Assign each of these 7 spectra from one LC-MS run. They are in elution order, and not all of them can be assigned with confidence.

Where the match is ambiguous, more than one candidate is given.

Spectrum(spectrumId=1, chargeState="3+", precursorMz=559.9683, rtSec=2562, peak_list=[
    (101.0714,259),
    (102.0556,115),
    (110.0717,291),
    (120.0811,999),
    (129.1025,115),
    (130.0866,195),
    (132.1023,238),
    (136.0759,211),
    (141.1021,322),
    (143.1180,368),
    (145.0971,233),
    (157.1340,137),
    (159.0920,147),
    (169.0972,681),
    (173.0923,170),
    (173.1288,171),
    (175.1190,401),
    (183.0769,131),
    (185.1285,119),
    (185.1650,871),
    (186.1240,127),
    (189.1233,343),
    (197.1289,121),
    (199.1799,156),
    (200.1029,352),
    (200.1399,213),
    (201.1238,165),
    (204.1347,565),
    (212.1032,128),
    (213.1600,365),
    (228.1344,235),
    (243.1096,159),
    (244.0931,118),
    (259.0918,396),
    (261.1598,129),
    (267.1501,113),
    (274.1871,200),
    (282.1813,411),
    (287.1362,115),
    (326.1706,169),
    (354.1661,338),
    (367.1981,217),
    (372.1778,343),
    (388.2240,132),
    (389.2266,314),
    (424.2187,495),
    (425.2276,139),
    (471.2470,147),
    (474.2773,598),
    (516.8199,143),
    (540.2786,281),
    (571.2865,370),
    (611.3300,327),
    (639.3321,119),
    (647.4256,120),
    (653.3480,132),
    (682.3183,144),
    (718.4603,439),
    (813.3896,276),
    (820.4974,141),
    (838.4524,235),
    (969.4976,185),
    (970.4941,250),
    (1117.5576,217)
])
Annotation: 175.1190 (y1 +R), 274.1871 (y2 +V), 611.3300 (y5 +AHE), 838.4524 (y7 +NL), 969.4976 (y8 +M), 213.1600 (b2 +VL), 185.1650 (a2), 101.0714 (imm Q), 102.0556 (imm E), 110.0717 (imm H), 120.0811 (imm F), 970.4941 (y8 isotope)
Ranking:
#1 VLAQFFMNLAHEVR with an M+3 precursor: 85%
Molecular formula: C77H119N21O19S | Calculated monoisotopic mass: 1673.8712 Da | Neutral mass: 1676.883 Da (M+3 peak)

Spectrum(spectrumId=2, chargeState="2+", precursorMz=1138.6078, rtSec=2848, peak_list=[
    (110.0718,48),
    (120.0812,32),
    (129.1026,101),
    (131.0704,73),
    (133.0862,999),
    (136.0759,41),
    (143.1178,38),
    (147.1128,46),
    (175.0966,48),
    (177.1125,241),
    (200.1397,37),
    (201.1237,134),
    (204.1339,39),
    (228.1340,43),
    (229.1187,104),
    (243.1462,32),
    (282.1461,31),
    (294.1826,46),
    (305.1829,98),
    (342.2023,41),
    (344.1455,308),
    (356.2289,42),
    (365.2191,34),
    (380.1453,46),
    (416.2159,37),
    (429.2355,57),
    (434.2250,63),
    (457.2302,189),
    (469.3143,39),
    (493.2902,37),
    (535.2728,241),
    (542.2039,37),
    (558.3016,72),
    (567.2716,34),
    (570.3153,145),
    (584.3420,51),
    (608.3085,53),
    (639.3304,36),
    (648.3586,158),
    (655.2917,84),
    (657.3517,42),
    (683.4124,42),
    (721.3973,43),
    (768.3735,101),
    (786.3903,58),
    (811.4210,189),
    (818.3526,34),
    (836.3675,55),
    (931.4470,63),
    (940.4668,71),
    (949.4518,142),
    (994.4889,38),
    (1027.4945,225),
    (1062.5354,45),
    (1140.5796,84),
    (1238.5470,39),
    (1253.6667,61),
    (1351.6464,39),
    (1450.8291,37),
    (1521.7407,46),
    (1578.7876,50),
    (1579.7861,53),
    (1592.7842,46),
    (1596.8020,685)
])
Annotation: 147.1128 (y1 +K), 294.1826 (y2 +F), 365.2191 (y3 +A), 608.3085 (y5 +DQ), 721.3973 (y6 +I), 994.4889 (y9 +GTD), 1238.5470 (y11 +DE), 1351.6464 (y12 +L), 1521.7407 (y14 +GL), 1592.7842 (y15 +A), 243.1462 (b2 +KN), 356.2289 (b3 +I), 469.3143 (b4 +L), 584.3420 (b5 +D), 683.4124 (b6 +V), 129.1026 (y1-H2O), 120.0812 (imm F)
Ranking:
#1 KNILDVAGLLDEGTDIDQAFK with an M+1 precursor: 90%
Molecular formula: C100H163N25O35 | Calculated monoisotopic mass: 2274.1743 Da | Neutral mass: 2275.201 Da (M+1 peak)

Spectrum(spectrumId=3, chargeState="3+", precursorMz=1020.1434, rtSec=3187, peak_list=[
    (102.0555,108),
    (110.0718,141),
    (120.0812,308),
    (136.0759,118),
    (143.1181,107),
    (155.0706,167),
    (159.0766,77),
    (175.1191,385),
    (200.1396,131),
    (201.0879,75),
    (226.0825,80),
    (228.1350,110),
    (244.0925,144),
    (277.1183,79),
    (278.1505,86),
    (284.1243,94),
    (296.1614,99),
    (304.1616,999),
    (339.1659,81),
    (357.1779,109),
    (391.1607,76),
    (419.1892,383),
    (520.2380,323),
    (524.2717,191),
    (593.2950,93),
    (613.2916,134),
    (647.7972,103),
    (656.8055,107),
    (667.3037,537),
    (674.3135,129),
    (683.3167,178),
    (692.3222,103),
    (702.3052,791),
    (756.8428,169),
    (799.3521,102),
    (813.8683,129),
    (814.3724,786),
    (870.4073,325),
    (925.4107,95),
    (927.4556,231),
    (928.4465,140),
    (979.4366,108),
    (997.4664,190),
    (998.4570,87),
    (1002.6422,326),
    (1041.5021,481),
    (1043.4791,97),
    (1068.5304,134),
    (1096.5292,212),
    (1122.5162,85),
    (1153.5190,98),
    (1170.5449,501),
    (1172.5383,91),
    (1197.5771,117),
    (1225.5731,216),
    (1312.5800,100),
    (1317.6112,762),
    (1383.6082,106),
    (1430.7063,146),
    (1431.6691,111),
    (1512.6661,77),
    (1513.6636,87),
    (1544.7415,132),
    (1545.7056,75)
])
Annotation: 175.1191 (y1 +R), 304.1616 (y2 +E), 520.2380 (y4 +TD), 667.3037 (y5 +F), 814.3724 (y6 +F), 927.4556 (y7 +L), 1041.5021 (y8 +N), 1170.5449 (y9 +E), 1317.6112 (y10 +F), 1430.7063 (y11 +L), 1544.7415 (y12 +N), 419.1892 (b3 +MMR), 702.3052 (b6 +PGE), 799.3521 (b7 +P), 997.4664 (b9 +PT), 1096.5292 (b10 +V), 1225.5731 (b11 +E), 613.2916 (b11(2+)), 656.8055 (b12(2+) +S), 692.3222 (b13(2+) +A), 1512.6661 (b14 +E), 756.8428 (b14(2+)), 813.8683 (b15(2+) +N), 870.4073 (b16(2+) +L), 1153.5190 (y9-NH3), 647.7972 (b12-H2O(2+)), 683.3167 (b13-H2O(2+)), 674.3135 (a6), 1068.5304 (a10), 1197.5771 (a11), 159.0766 (internal-SA), 200.1396 (internal-NL-CO), 201.0879 (internal-AE), 226.0825 (internal-EN-H2O), 228.1350 (internal-NL), 244.0925 (internal-EN), 277.1183 (internal-FE), 278.1505 (internal-PPT-H2O), 284.1243 (internal-PGE), 296.1614 (internal-PPT), 339.1659 (internal-ENL-H2O), 357.1779 (internal-ENL), 391.1607 (internal-FEN), 524.2717 (internal-PPTVE), 102.0555 (imm E), 120.0812 (imm F), 1513.6636 (b14 isotope)
Ranking:
#1 MMRPGEPPTVESAENLFENLFFTDER with an M+2 precursor: 99%
Molecular formula: C134H202N34O44S2 | Calculated monoisotopic mass: 3055.4056 Da | Neutral mass: 3057.408 Da (M+2 peak)

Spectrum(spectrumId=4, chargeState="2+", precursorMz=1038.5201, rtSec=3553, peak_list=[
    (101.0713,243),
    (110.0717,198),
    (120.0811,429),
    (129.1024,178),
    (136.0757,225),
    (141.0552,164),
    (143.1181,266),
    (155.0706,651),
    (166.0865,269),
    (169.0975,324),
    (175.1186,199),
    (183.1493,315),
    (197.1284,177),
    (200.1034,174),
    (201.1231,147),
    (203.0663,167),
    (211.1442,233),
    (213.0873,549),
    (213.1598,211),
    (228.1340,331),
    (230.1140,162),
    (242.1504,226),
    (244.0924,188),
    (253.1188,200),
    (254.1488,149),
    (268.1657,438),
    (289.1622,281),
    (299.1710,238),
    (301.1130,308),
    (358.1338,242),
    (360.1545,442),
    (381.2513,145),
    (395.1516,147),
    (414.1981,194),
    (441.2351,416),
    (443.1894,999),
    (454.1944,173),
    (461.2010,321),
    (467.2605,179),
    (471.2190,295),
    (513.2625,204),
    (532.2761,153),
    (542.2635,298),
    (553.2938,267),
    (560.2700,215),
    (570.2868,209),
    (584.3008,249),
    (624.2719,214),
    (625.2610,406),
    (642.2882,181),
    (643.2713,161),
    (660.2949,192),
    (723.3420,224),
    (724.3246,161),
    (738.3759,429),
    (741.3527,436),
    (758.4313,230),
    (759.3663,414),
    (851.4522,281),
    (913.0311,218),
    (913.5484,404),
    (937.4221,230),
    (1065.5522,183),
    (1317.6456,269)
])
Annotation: 166.0865 (y1 +F), 253.1188 (y2 +S), 937.4221 (y9), 1317.6456 (y13), 200.1034 (b2 +QA), 660.2949 (b6), 759.3663 (b7 +V), 395.1516 (b4-NH3), 642.2882 (b6-H2O), 643.2713 (b6-NH3), 741.3527 (b7-H2O), 101.0713 (a1), 120.0811 (imm F)
Ranking:
#1 QAPDFTVPAVLGDGQIVDSF: 80%
Neutral mass: 2075.026 Da

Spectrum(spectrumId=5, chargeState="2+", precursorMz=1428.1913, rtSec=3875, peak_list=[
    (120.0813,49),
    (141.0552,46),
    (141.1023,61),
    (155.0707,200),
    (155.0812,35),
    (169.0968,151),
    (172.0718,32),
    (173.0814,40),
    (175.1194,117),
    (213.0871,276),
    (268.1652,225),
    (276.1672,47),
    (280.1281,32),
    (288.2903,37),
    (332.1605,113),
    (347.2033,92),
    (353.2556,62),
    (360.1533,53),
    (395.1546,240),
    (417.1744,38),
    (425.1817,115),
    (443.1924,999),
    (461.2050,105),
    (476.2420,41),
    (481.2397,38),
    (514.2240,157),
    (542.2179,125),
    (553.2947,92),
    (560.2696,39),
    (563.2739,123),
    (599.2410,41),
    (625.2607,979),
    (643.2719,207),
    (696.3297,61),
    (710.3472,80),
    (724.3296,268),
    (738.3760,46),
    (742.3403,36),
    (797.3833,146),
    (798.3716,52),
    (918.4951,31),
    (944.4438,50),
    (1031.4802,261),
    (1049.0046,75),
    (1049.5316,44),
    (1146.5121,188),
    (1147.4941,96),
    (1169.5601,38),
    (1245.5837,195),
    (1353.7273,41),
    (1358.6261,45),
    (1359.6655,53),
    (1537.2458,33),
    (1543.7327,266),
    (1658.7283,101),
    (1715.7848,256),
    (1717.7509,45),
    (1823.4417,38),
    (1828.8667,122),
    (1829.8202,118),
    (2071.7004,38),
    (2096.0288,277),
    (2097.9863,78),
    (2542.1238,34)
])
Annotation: 175.1194 (y1 +R), 276.1672 (y2 +T), 347.2033 (y3 +A), 476.2420 (y4 +E), 563.2739 (y5 +S), 710.3472 (y6 +F), 797.3833 (y7 +S), 944.4438 (y8 +F), 1031.4802 (y9 +S), 1146.5121 (y10 +D), 1245.5837 (y11 +V), 1543.7327 (y14 +GQI), 1715.7848 (y16 +GD), 1828.8667 (y17 +L), 2096.0288 (y20 +PAV), 280.1281 (b3-H2O), 395.1546 (b4-H2O), 542.2179 (b5-H2O), 643.2719 (b6-H2O), 742.3403 (b7-H2O), 268.1652 (internal-VPA), 360.1533 (internal-PDF), 461.2050 (internal-PDFT), 553.2947 (internal-PAVLGD), 560.2696 (internal-PDFTV), 120.0813 (imm F)
Ranking:
#1 Q[Deamidated]APDFTVPAVLGDGQIVDSFSFSEATR: 90%
Molecular formula: C127H191N31O44 | Calculated monoisotopic mass: 2854.3661 Da | Precursor mass error: +0.7 ppm | Neutral mass: 2854.368 Da

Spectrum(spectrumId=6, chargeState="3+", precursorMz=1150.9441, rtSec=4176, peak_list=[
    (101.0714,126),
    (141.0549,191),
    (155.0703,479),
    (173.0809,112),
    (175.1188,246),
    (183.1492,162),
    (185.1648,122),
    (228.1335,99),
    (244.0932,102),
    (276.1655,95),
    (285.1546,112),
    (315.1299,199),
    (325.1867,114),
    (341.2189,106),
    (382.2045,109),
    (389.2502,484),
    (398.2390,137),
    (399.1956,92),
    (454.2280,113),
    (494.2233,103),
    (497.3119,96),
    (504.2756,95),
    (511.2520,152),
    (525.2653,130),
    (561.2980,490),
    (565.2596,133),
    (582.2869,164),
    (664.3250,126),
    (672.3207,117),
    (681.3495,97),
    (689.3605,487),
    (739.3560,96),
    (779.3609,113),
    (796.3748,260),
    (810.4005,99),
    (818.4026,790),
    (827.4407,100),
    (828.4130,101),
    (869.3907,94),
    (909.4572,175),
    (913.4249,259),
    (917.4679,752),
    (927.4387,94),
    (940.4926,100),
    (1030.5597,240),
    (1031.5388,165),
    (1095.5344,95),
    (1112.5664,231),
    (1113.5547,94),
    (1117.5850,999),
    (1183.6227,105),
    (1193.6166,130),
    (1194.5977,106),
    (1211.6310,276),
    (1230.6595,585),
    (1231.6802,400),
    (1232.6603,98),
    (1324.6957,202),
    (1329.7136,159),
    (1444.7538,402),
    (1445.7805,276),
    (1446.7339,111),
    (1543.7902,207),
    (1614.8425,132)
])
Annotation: 175.1188 (y1 +R), 276.1655 (y2 +T), 389.2502 (y3 +L), 504.2756 (y4 +D), 561.2980 (y5 +G), 689.3605 (y6 +Q), 818.4026 (y7 +E), 917.4679 (y8 +V), 1030.5597 (y9 +L), 1117.5850 (y10 +S), 1230.6595 (y11 +L), 1329.7136 (y12 +V), 1444.7538 (y13 +D), 1614.8425 (y15 +AV), 341.2189 (b3 +IVQ), 398.2390 (b4 +G), 497.3119 (b5 +V), 827.4407 (b8 +NDT), 940.4926 (b9 +L), 1112.5664 (b11 +DG), 1211.6310 (b12 +V), 1324.6957 (b13 +I), 672.3207 (y6-NH3), 810.4005 (b8-NH3), 1095.5344 (b11-NH3), 1193.6166 (b12-H2O), 1194.5977 (b12-NH3), 185.1648 (a2), 1183.6227 (a12), 228.1335 (internal-VQ), 244.0932 (internal-NE), 285.1546 (internal-VQG), 315.1299 (internal-NEA), 325.1867 (internal-PLN), 399.1956 (internal-QGVN), 454.2280 (internal-PLNE), 525.2653 (internal-PLNEA), 101.0714 (imm Q)
Ranking:
#1 IVQGVNDTLDGVIGPLNEAVDVLSLVEQGDLTR with an M+2 precursor: 95%
Molecular formula: C149H250N40O53 | Calculated monoisotopic mass: 3447.8097 Da | Neutral mass: 3449.810 Da (M+2 peak)

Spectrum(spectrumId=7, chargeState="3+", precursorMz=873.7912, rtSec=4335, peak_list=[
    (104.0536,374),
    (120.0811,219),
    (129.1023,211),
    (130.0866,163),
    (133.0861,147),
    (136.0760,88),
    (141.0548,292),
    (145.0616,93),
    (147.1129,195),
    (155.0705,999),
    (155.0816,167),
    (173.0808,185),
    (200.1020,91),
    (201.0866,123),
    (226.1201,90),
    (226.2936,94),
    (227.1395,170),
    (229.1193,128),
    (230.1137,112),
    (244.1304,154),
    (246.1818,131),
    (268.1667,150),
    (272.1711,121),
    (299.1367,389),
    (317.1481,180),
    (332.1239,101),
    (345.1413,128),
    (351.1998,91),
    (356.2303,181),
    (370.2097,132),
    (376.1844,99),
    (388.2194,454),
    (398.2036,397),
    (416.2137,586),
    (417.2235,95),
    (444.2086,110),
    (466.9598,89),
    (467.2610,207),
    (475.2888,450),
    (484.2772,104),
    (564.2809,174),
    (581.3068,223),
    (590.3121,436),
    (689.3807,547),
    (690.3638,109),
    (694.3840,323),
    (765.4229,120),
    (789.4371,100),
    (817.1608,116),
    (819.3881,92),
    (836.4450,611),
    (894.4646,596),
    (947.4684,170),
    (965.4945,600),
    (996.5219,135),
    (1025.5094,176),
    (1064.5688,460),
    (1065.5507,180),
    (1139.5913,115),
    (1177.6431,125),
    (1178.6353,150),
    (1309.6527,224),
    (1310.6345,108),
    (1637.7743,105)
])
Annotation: 147.1129 (y1 +K), 246.1818 (y2 +V), 475.2888 (y4 +TQ), 590.3121 (y5 +D), 689.3807 (y6 +V), 836.4450 (y7 +F), 965.4945 (y8 +E), 1064.5688 (y9 +V), 1177.6431 (y10 +L), 317.1481 (b4), 416.2137 (b5 +V), 996.5219 (b11), 1309.6527 (b14 +IAE), 129.1023 (y1-H2O), 130.0866 (y1-NH3), 356.2303 (y3-H2O), 947.4684 (y8-H2O), 155.0816 (b2-H2O), 299.1367 (b4-H2O), 398.2036 (b5-H2O), 388.2194 (a5), 145.0616 (internal-SG), 200.1020 (internal-AQ), 201.0866 (internal-AE), 226.1201 (internal-SGV-H2O), 229.1193 (internal-VE), 230.1137 (internal-TQ), 244.1304 (internal-SGV), 268.1667 (internal-PGL), 345.1413 (internal-DTQ), 370.2097 (internal-GLAQ), 376.1844 (internal-VEF), 444.2086 (internal-VDTQ), 467.2610 (internal-PGLAQ), 581.3068 (internal-PGLAQN), 104.0536 (imm M), 120.0811 (imm F)
Ranking:
#1 ATSGVPGLAQNIAEMLVEFVDTQVK with an M+2 precursor: 99%
Molecular formula: C115H189N29O38S | Calculated monoisotopic mass: 2616.3469 Da | Neutral mass: 2618.352 Da (M+2 peak)

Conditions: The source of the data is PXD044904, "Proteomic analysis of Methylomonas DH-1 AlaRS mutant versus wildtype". Species of origin: Methylomonas sp. Conditions of this sample: strain: DH-1; material: cells; medium: nitrate mineral salts medium with 20% methane. The protease here was trypsin. The measurements used Q Exactive Plus as the mass spectrometer and HCD for fragmentation.